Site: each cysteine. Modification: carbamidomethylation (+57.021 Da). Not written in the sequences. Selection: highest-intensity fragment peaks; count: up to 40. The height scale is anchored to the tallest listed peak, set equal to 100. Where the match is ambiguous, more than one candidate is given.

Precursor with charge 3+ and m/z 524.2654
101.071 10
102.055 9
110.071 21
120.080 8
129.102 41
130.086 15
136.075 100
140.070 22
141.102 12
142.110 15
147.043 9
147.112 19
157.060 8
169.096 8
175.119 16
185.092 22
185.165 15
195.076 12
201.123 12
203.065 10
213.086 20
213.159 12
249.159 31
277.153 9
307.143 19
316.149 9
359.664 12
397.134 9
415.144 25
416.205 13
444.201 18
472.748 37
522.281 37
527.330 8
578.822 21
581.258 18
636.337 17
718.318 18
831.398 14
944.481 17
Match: (pyro)-QTSDLVLLHHHCK
Chance of being right: 99%
Modifications: cyclisation to pyroglutamate on the N-terminus | Error: +1.4 ppm | Cleavages seen: 11 of 12 | Neutral mass: 1569.774 Da | Residues whose order the peaks leave open: Q1-T2
Identified fragments:
147.112 y1
307.143 y2
444.201 y3
581.258 y4
718.318 y5
359.664 y5++
831.398 y6
416.205 y6++
944.481 y7
472.748 y7++
522.281 y8++
578.822 y9++
636.337 y10++
213.086 b2
415.144 b4
129.102 y1-H2O
130.086 y1-NH3
195.076 b2-H2O
397.134 b4-H2O
185.092 a2
185.165 int LV-CO
203.065 int SD
213.159 int LV
316.149 int SDL
101.071 imm(Q)
110.071 imm(H)

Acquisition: The analysed material came from Homo sapiens. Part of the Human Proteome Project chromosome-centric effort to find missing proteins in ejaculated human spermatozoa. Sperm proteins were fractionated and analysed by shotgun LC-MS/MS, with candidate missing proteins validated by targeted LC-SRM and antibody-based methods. Recorded for this sample: material: ejaculated spermatozoa. Digest: trypsin. Frag. method: HCD.